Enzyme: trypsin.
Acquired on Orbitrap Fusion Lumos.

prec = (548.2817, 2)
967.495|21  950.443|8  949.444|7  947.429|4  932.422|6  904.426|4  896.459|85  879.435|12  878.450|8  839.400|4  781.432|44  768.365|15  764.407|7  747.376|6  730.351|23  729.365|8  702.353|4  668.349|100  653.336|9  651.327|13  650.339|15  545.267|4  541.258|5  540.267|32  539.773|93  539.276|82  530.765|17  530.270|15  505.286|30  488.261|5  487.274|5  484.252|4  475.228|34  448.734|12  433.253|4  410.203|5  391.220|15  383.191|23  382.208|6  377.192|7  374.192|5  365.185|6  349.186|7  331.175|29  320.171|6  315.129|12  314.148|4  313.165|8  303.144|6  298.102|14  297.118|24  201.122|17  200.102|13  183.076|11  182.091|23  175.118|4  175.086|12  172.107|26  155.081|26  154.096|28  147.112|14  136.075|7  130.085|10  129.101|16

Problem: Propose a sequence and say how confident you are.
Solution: QADIYRW(+15.99)K (high, 90%)

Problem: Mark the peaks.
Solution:
668.349  y4
539.773  parent-NH3^2+
896.459  y6
539.276  parent-H2O^2+
781.432  y5
475.228  b7^2+
505.286  y3
331.175  y2-H2O
172.107  a2
297.118  b3-H2O
182.091  b2-H2O
730.351  b6-NH3
967.495  y7
129.101  y1-H2O
650.339  y4-H2O
391.220  y5^2+
147.112  y1
298.102  b3-NH3
651.327  y4-NH3
200.102  b2
315.129  b3
879.435  y6-NH3
448.734  y6^2+
183.076  b2-NH3
130.085  y1-NH3
878.450  y6-H2O
729.365  b6-H2O
136.075  imm. Y
764.407  y5-NH3
349.186  y2
949.444  b7
320.171  int YR
747.376  b6
365.185  b6-H2O^2+
932.422  b7-NH3
488.261  y3-NH3
374.192  b6^2+
487.274  y3-H2O
410.203  b4-H2O
433.253  int IYR
484.252  y7^2+

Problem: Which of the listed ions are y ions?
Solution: y1, y2, y3, y4, y5, y6 and y7.

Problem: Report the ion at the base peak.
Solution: The peak at m/z 668.349 is y4: the last 4 residues (YRWK), charge 1+.